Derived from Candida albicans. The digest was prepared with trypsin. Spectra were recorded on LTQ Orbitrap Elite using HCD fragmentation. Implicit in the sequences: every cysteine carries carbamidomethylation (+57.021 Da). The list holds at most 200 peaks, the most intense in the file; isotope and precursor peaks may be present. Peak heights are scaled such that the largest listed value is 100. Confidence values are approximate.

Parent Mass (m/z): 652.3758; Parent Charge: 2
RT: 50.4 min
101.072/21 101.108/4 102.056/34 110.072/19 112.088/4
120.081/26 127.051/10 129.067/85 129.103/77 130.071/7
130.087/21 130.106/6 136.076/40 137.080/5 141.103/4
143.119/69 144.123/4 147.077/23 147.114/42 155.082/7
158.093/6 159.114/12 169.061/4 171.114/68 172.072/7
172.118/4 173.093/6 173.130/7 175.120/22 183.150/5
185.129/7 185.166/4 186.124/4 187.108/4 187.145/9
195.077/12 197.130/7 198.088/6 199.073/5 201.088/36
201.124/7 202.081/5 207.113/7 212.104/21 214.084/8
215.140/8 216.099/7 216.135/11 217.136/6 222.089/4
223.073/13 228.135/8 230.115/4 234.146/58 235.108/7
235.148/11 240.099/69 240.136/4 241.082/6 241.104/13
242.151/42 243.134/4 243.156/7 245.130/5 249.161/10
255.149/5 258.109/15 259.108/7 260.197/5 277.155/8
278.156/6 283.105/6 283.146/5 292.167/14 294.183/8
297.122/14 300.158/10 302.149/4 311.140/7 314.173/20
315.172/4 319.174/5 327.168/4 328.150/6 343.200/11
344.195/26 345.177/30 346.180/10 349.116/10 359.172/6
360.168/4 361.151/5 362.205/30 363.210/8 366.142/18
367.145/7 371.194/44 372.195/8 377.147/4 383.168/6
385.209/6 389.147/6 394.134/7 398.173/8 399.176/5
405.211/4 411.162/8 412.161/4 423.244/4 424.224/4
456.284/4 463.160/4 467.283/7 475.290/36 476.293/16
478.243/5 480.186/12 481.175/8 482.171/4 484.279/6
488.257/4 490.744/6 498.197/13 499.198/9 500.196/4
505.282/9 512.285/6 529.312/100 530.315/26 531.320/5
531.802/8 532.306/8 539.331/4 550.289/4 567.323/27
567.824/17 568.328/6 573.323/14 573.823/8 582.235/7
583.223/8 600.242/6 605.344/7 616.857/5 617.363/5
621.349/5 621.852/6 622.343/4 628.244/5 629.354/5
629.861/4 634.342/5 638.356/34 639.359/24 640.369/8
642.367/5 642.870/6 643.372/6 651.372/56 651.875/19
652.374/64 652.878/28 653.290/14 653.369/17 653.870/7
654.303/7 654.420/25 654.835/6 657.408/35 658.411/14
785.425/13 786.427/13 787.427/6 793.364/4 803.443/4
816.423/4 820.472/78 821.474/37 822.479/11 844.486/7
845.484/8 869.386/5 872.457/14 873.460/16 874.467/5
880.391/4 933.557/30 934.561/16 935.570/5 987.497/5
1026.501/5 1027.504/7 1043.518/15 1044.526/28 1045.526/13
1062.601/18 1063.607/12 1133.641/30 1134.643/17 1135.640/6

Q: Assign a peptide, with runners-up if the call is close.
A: AVAEIYKPISGR [0.99]

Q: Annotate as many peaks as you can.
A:
mz,ion
529.312,y5
820.472,y7
143.119,a2
171.114,b2
652.374,precursor++
371.194,b4
242.151,b3
136.076,Y immonium
821.474,y7 isotope
657.408,y6
102.056,E immonium
1133.641,y10
933.557,y8
652.878,precursor++ isotope
567.323,y10++
530.315,y5 isotope
175.120,y1
314.173,internal-AEI
1062.601,y9
567.824,y10++ isotope
1134.643,y10 isotope
934.561,y8 isotope
658.411,y6 isotope
1063.607,y9 isotope
343.200,a4
822.479,y7 2nd isotope
300.158,internal-VAE
532.306,y9++ isotope
372.195,b4 isotope
531.802,y9++
467.283,y8++
243.156,b3 isotope
158.093,y1-NH3
512.285,y5-NH3
568.328,y10++ 2nd isotope
484.279,b5
1135.640,y10 2nd isotope
643.372,precursor-H2O++
616.857,y11++
137.080,Y immonium isotope
617.363,y11++ isotope
319.174,y3
531.320,y5 2nd isotope
935.570,y8 2nd isotope
172.118,b2 isotope
144.123,a2 isotope
302.149,y3-NH3
101.108,K immonium
112.088,R-NH3 immonium
456.284,a5
803.443,y7-NH3
Probably co-isolated: EQGNSFYLQSK, 2+, precursor 650.82. Ions: y1 147.114, y2 234.146, b2 258.109, y3 362.205, y4 475.290, y5 638.356, y6 785.425, y7 872.457, y9 1043.518